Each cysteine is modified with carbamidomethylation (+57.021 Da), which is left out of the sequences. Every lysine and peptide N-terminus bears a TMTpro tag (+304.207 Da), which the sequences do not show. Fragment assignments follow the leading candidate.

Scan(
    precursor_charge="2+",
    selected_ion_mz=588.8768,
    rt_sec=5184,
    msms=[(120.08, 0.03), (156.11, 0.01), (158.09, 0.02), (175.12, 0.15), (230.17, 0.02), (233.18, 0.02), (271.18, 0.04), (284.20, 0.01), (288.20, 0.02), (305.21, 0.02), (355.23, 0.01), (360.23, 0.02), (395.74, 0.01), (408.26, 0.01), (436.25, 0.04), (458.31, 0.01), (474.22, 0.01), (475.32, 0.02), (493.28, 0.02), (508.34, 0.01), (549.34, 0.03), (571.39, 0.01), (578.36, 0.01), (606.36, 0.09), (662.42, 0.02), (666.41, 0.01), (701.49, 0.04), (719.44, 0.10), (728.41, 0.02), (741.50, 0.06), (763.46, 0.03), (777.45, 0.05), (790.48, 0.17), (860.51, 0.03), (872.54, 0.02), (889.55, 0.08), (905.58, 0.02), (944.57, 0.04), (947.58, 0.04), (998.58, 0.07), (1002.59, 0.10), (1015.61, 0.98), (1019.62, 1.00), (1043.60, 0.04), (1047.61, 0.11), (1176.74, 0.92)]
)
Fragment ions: {"175.12": "y1+", "288.20": "y2+", "458.31": "y4+", "571.39": "y5+", "741.50": "y7+", "436.25": "b1+", "493.28": "b2+", "606.36": "b3+", "719.44": "b4+", "790.48": "b5+", "889.55": "b6+", "158.09": "y1-NH3+", "271.18": "y2-NH3+", "408.26": "a1+", "578.36": "a3+", "1176.74": "prec+", "305.21": "tag ion"}
Suggested sequence: MGLLAVLR 0.99
Elemental formula: C47[13C]7H98N12[15N]2O12S | Explained intensity: 39% | Cleavages seen: 7 of 7 | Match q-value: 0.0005 | From protein: Phosphoacetylglucosamine mutase (Pgm3, A6I1U8) | Location: 42-49 | Measured neutral mass: 1175.739 Da | Residues the ladder does not order: none
Likely interfering peptide: GILLFGPPGTGK, 3+, precursor 589.03. Ions: b2+ 475.32, y2+ 508.34, y4+ 666.41, b4+ 701.49, y5+ 763.46, y6+ 860.51, b6+ 905.58

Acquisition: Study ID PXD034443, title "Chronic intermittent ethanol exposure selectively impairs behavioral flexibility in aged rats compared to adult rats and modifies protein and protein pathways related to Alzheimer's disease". The specimen is from Rattus norvegicus. Sample details: material: hippocampus; time: aged (70 weeks old at start); tmt mix: ethanol gavage and water gavage rats; fraction: 2. Proteolysis: trypsin. Instrument = Q Exactive HF.